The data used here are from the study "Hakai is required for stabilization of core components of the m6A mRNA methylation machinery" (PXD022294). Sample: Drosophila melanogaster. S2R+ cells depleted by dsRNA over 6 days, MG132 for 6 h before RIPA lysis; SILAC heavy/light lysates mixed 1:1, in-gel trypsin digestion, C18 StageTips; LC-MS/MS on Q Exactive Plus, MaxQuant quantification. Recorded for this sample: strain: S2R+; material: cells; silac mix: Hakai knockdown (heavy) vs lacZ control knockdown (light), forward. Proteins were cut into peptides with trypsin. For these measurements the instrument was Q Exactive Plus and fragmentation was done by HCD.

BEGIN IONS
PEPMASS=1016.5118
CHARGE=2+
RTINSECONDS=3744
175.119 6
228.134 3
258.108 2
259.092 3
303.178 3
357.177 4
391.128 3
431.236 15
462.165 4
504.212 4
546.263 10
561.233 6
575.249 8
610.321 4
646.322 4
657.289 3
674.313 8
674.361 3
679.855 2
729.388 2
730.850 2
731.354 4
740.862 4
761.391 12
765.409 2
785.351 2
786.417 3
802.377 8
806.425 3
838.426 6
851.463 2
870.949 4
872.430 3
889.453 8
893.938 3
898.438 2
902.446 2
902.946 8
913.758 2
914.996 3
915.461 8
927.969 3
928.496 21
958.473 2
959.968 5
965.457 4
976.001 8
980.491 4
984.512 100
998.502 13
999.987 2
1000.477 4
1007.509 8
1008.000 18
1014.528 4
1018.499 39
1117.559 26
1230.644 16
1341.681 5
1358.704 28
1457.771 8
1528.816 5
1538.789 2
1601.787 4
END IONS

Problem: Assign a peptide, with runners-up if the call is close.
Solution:
* INEM(ox)AVQIVEQSKDQQR (firm, 99%)

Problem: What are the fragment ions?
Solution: 175.119 = y1+; 228.134 = b2+; 258.108 = int. EQ; 303.178 = y2+; 357.177 = b3+; 391.128 = int. NEM(ox); 431.236 = y3+; 462.165 = int. NEM(ox)A; 504.212 = b4+; 546.263 = y4+; 575.249 = b5+; 610.321 = b6-CH4SO+; 646.322 = a6+; 657.289 = b6-NH3+; 674.313 = b6+; 674.361 = y5+; 679.855 = y11++; 729.388 = y12++; 761.391 = y6+; 785.351 = b7-NH3+; 802.377 = b7+; 806.425 = y14-CH4SO++; 838.426 = y14++; 851.463 = b8-CH4SO+; 870.949 = y15-CH4SO++; 872.430 = y7-NH3+; 889.453 = y7+; 893.938 = y15-H2O++; 898.438 = b8-NH3+; 902.946 = y15++; 915.461 = b8+; 927.969 = y16-CH4SO++; 959.968 = y16++; 984.512 = parent-CH4SO++; 1000.477 = y8-H2O+; 1007.509 = parent-H2O++; 1008.000 = parent-NH3++; 1014.528 = b9+; 1018.499 = y8+; 1117.559 = y9+; 1230.644 = y10+; 1341.681 = y11-NH3+; 1358.704 = y11+; 1457.771 = y12+; 1528.816 = y13+; 1601.787 = b14+

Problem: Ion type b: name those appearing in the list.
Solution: b2, b3, b4, b5, b6, b7, b8, b9 and b14.

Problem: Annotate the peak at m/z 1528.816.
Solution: That's y13+ at m/z 1528.816, in other words the last 13 residues (AVQIVEQSKDQQR), charge 1+.

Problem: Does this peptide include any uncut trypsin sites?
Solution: 1 found, after K13.